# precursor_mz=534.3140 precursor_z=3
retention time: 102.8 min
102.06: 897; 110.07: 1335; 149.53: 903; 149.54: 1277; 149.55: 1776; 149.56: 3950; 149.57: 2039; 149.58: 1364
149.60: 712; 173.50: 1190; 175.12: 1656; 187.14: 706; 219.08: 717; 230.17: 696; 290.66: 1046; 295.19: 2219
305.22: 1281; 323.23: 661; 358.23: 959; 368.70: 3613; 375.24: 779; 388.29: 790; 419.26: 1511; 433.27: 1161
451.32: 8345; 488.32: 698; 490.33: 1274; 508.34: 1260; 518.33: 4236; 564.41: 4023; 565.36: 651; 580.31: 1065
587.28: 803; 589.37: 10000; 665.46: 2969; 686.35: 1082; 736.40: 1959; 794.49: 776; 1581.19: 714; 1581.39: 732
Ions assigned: {"y1": 451.32, "y2": 564.41, "y3": 665.46, "y4": 794.49, "y5^2": 433.27, "b2": 419.26, "b3": 518.33, "b4": 589.37, "b5": 736.40, "a3": 490.33, "internal AM[Oxidation]": 219.08, "imm. E": 102.06, "cleaved tag": 305.22}
Best match: [TMTpro]-GGVAM[Oxidation]AETLK[TMTpro]
Confidence: secure, 99%
Modifications: a TMTpro tag on the N-terminus, oxidation on M5 and a TMTpro tag on K10
Formula: C57[13C]14H123N13[15N]4O21S
Error: +3.1 ppm
Share of listed intensity explained: 53%
Cleavages seen: 8 of 9
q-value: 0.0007
Protein match: Ran GTPase-activating protein 1 (Rangap1, P46061)
Residues: 252-261
Observed mass: 1599.920 Da
Stretches of unproven order: G1-G2

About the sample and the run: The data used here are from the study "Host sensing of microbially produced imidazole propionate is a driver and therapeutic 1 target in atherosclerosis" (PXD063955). The sample originates from Mus musculus. The peptides result from digestion with trypsin. Which instrument and fragmentation? Orbitrap Fusion and HCD.